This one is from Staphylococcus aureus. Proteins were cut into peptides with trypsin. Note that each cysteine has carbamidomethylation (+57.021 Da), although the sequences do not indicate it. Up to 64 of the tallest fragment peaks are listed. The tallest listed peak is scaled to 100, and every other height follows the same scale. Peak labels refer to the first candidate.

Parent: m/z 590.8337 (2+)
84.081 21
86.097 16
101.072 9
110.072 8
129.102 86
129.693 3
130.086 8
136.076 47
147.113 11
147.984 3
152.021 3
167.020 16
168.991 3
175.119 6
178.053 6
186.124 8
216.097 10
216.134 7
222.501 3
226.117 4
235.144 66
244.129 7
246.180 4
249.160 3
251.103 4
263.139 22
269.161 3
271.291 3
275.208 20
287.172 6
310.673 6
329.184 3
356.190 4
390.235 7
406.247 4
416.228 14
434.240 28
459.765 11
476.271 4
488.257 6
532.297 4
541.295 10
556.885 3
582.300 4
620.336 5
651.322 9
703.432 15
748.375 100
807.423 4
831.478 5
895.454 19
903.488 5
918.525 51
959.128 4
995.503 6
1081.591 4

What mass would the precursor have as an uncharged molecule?
The expression (m/z − 1.00728) × 2 evaluates to 1179.653 Da.

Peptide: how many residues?
10 amino acid residues.

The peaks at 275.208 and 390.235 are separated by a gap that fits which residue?
The residue mass of aspartate (D) is 115.027, which matches the gap of 115.027.

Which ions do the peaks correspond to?
129.102,y1-H2O
235.144,a2
918.525,y8
136.076,Y immonium
263.139,b2
84.081,K-NH3 immonium
275.208,y2
86.097,L/I immonium
703.432,y6
459.765,y8++
147.113,y1
541.295,y9++
101.072,Q immonium
130.086,y1-NH3
390.235,y3
1081.591,y9
532.297,y9-H2O++
329.184,internal SQI

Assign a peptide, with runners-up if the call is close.
VYSQISIDKK
Probability correct: 99%
Further peaks fit a co-eluting peptide: ASKFPYAANGR (2+, m/z 591.31): y1 175.119, b3 287.172, b4 434.240, y5 488.257, y6 651.322, y7 748.375